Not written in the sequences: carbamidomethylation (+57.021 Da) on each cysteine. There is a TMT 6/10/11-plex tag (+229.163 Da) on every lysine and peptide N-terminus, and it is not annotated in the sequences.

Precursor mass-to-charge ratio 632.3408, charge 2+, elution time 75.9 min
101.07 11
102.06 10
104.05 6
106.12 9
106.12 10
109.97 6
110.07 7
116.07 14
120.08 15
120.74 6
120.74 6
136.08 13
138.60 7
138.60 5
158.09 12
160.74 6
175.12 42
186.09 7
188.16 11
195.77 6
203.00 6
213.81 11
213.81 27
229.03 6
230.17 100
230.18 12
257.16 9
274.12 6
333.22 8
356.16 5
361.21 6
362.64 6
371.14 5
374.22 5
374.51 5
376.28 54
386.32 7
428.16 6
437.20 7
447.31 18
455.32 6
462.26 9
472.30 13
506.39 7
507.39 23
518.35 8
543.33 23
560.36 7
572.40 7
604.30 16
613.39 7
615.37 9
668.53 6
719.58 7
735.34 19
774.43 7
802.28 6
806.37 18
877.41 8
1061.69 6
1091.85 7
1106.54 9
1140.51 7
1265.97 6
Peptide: MENMAALVR (confidence 99%)
Mods: only the fixed ones
Calculated monoisotopic mass: 1262.6678 Da
Precursor mass error: -0.6 ppm
Share of listed intensity explained: 36%
Cleavages seen: 7 of 8
From protein: Integrator complex subunit 14 (IntS14, Q9VPY0)
Protein positions: 389-397
Peak identities: 102.06 imm. E; 104.05 imm. M; 158.09 y1-NH3; 175.12 y1; 230.17 intact tag; 257.16 y2-NH3; 274.12 int. MAA; 333.22 a1; 361.21 b1; 462.26 a2; 604.30 b3; 735.34 b4; 774.43 y7; 806.37 b5; 877.41 b6

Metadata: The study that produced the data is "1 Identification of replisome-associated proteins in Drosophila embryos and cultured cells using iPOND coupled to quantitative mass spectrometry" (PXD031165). Source species: Drosophila melanogaster. Experimental condition: material: whole embryos; time: 3-5 h after egg laying (post-MZT); extract: iPOND streptavidin pull-down of EdU-labelled nascent chromatin; multiplexed conditions: EdU pulse and thymidine chase replicates. Protein cleavage by trypsin. MS/MS fragmentation: HCD.